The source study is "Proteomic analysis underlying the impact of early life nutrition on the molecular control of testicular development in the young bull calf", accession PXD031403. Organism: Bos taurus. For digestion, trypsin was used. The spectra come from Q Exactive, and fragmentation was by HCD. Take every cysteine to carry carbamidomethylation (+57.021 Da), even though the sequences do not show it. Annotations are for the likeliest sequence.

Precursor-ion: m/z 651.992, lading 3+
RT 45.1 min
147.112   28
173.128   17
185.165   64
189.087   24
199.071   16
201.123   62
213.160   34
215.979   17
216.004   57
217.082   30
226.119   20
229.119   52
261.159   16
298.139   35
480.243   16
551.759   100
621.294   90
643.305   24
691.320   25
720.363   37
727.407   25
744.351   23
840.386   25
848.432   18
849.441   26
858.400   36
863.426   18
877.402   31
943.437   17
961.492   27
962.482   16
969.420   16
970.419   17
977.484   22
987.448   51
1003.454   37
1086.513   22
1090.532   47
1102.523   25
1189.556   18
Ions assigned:
y6	621.29
y7 +V	720.36
y8 +Q	848.43
y9 +E	977.48
y16++	863.43
b2 +VE	229.12
b8	849.44
b9-H2O++	480.24
a2	201.12
Call: VEAEVHAIQEQVSSQGSR 90%
Modified residues: none | Elemental formula: C80H132N26O31 | Cleavages seen: 6 of 17 | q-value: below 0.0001 | Protein: Elastin microfibril interfacer 3 (EMILIN3, F1N2E4) | Position in protein: 750-767 | Species: Bos taurus | Neutral mass: 1952.954 Da | Residues the ladder does not order: V1-E2, A3-I8, S13-R18